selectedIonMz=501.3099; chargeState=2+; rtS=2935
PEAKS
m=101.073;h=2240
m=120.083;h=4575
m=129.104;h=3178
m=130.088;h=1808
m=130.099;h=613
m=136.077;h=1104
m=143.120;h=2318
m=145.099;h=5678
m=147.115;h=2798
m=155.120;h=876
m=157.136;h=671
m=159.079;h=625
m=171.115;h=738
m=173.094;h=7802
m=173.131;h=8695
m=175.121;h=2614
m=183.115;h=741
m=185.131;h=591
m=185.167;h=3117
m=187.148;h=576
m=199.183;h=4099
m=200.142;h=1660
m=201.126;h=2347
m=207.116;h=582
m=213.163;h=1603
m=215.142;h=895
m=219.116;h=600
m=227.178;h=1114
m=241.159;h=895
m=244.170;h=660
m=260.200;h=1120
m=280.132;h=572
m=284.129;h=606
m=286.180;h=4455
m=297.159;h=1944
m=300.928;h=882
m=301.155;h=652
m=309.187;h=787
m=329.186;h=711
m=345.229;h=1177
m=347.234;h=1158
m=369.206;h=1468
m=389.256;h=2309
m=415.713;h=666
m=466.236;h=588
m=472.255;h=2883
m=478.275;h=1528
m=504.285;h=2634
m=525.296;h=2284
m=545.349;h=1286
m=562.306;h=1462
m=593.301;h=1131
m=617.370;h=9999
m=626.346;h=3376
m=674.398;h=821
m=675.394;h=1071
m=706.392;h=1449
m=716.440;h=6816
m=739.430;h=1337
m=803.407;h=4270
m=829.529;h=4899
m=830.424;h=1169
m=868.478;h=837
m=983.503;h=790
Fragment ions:
- 145.10: a_2
- 173.09: b_2
- 175.12: y_1
- 286.18: b_3
- 309.19: y_5++
- 389.26: y_3
- 504.29: y_4
- 617.37: y_5
- 716.44: y_6
- 829.53: y_7
Best hit: TALVIDTLR
ID confidence: high, 99%
Molecular formula: C44H80N12O14 | Calculated monoisotopic mass: 1000.5917 Da | Organism: Carnobacterium maltaromaticum | Measured neutral mass: 1000.605 Da | Residues whose order the peaks leave open: T1-A2, T7-L8
Likely co-fragmented peptide: IIGSFDEITGVGHR [z=3] - b_2 227.18, y_3 369.21, y_5 525.30, y_6 626.35, y_7 739.43, y_8 868.48, y_9 983.50

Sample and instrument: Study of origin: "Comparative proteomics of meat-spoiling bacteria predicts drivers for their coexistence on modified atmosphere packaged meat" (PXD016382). Sample conditions: material: bacterial cells; medium: meat simulation medium; time: exponential growth phase. The protease here was trypsin. Precursors were fragmented using HCD; instrument: Q Exactive HF-X.